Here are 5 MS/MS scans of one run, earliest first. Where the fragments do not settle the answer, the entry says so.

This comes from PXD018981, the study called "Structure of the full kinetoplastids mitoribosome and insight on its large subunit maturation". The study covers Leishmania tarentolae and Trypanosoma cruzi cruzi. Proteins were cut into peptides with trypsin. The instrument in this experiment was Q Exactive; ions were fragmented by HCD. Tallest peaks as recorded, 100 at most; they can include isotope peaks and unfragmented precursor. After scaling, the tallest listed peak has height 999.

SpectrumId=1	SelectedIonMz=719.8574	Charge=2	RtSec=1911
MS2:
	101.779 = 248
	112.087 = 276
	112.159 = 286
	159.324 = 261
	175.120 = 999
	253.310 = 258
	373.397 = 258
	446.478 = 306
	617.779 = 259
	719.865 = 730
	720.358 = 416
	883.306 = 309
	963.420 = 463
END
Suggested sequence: RVC[Carbamidomethyl]SAASGSSLSTR
Estimated probability: 0.60
Also possible: none of these - 0.40
Fragment annotation:
112.09  immonium R-NH3
175.12  y1
963.42  b10

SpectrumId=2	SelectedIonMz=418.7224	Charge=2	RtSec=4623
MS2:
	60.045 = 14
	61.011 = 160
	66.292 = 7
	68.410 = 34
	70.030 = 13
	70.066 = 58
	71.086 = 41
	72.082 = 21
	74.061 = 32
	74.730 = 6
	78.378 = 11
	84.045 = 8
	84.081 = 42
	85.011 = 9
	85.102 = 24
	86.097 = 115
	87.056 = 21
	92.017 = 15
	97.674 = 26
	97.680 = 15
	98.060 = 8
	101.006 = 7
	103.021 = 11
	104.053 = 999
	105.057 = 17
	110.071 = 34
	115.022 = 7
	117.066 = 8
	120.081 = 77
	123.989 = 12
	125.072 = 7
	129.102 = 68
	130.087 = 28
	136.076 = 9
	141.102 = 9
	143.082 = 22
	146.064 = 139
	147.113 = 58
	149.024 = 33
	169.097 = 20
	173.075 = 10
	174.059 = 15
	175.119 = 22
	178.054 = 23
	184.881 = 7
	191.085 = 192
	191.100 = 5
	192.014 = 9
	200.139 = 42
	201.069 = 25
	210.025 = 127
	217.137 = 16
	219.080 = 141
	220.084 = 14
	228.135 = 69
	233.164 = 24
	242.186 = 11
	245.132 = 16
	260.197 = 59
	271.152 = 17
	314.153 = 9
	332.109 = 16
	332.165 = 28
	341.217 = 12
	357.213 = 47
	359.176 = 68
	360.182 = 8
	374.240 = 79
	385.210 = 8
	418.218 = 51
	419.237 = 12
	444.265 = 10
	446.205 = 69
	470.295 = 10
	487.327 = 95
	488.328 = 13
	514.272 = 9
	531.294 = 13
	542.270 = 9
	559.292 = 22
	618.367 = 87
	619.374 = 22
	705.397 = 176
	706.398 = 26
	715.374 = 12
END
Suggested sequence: MSMLNIK
Estimated probability: 0.99
PTMs: none
Fragment annotation:
60.05  immonium S
84.08  immonium K-NH3
86.10  immonium L/I
87.06  immonium N
104.05  immonium M
105.06  immonium M isotope
129.10  y1-H2O
130.09  y1-NH3
147.11  y1
191.09  a2
200.14  int(LN-CO)
201.07  b2-H2O
217.14  int(ML-CO)
219.08  b2
220.08  b2 isotope
228.14  int(LN)
242.19  y2-H2O
245.13  int(ML)
260.20  y2
314.15  int(SML-H2O)
332.11  b3-H2O
332.17  int(SML)
341.22  int(LNI)
357.21  y3-NH3
359.18  int(MLN)
360.18  int(MLN) isotope
374.24  y3
446.21  int(SMLN)
470.30  y4-NH3
487.33  y4
488.33  y4 isotope
618.37  y5
619.37  y5 isotope
705.40  y6
706.40  y6 isotope

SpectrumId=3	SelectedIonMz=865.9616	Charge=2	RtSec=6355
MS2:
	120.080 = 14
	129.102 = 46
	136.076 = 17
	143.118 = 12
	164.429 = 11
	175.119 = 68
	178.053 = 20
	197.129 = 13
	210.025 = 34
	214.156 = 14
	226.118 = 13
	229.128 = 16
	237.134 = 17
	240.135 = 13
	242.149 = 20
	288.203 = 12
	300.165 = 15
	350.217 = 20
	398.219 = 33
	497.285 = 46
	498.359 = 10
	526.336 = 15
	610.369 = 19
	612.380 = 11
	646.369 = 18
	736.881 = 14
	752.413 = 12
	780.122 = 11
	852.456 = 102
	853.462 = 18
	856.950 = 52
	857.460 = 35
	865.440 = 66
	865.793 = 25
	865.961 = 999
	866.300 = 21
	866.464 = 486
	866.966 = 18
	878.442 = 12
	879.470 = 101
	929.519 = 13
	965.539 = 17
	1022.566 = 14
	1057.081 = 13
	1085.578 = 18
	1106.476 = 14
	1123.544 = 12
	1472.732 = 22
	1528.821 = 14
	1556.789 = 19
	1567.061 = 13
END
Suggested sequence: GALPRLEDLGYSAAAAR
Estimated probability: 0.90
PTMs: none
Fragment annotation:
136.08  immonium Y
175.12  y1
214.16  a3
229.13  y2-NH3
242.15  b3
300.17  y3-NH3
736.88  y14-NH3++
852.46  b8
853.46  b8 isotope
856.95  parent-H2O++
857.46  parent-H2O++ isotope
865.96  parent++
866.46  parent++ isotope
866.97  parent++ 2nd isotope
879.47  y9
965.54  b9
1022.57  b10
1123.54  y11
1472.73  y14-NH3
1556.79  b16

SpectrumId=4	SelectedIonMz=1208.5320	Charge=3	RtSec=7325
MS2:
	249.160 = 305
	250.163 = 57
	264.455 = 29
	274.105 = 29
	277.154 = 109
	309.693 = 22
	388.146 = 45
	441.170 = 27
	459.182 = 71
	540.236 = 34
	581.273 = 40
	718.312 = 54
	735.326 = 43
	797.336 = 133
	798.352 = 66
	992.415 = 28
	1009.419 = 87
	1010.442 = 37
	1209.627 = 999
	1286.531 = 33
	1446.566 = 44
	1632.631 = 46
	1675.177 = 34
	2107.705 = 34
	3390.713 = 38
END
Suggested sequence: YISEGNAVTPNEEFRQGVWC[Carbamidomethyl]YNPDSEQYDR
Estimated probability: 0.90
PTMs: carbamidomethylation on C20
Fragment annotation:
249.16  a2
250.16  a2 isotope
274.11  int(SEG)
277.15  b2
388.15  int(SEGN)
581.27  y4
718.31  b7-NH3
735.33  b7
797.34  y6
992.42  y8-NH3
1009.42  y8
1286.53  y10
1446.57  y11
1632.63  y12

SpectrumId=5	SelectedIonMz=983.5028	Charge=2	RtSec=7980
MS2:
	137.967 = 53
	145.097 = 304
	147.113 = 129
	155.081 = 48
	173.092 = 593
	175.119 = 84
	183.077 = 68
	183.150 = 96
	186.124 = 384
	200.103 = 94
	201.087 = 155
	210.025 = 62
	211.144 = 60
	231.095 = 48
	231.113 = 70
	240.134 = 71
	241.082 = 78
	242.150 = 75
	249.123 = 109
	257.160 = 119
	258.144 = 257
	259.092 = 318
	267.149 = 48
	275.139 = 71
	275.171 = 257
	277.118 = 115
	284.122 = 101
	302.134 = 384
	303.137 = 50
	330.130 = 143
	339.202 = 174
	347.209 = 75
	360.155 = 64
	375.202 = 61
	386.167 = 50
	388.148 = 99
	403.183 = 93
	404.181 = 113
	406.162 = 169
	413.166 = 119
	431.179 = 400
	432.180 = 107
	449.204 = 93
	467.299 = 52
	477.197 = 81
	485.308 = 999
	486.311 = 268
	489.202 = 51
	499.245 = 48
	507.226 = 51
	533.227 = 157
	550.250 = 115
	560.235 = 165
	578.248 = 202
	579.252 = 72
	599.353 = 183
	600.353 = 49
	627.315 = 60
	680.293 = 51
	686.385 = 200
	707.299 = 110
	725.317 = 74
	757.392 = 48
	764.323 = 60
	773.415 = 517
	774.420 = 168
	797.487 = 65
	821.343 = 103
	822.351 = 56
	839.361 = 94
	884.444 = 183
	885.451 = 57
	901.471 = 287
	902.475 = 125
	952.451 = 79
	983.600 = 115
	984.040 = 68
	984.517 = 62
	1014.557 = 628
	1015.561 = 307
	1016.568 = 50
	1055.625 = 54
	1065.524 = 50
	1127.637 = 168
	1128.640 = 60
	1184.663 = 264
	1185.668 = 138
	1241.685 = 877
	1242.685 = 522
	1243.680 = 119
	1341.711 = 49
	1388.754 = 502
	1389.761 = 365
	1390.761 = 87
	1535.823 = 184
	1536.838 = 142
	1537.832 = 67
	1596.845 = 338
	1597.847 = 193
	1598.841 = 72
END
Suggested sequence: TAEEFFGGILQSSNPIQK
Estimated probability: 0.99
PTMs: none
Fragment annotation:
145.10  a2
147.11  y1
155.08  b2-H2O
173.09  b2
183.08  int(AE-H2O)
183.15  int(PI-CO)
201.09  int(AE)
211.14  int(PI)
241.08  int(EE-H2O)
242.15  int(LQ)
249.12  int(EF-CO)
257.16  y2-H2O
258.14  y2-NH3
259.09  int(EE)
275.17  y2
277.12  int(EF)
284.12  b3-H2O
302.13  b3
303.14  b3 isotope
330.13  int(AEE)
339.20  int(PIQ)
375.20  int(FGGI)
386.17  int(SSNP)
388.15  int(EEF-H2O)
403.18  a4
406.16  int(EEF)
413.17  b4-H2O
431.18  b4
432.18  b4 isotope
467.30  y4-H2O
477.20  int(AEEF)
485.31  y4
486.31  y4 isotope
550.25  a5
560.24  b5-H2O
578.25  b5
579.25  b5 isotope
599.35  y5
600.35  y5 isotope
686.39  y6
707.30  b6-H2O
725.32  b6
764.32  b7-H2O
773.42  y7
774.42  y7 isotope
821.34  b8-H2O
822.35  b8-H2O isotope
839.36  b8
884.44  y8-NH3
885.45  y8-NH3 isotope
901.47  y8
902.48  y8 isotope
952.45  b9
1014.56  y9
1015.56  y9 isotope
1016.57  y9 2nd isotope
1065.52  b10
1127.64  y10
1128.64  y10 isotope
1184.66  y11
1185.67  y11 isotope
1241.69  y12
1242.69  y12 isotope
1243.68  y12 2nd isotope
1388.75  y13
1389.76  y13 isotope
1390.76  y13 2nd isotope
1535.82  y14
1536.84  y14 isotope
1537.83  y14 2nd isotope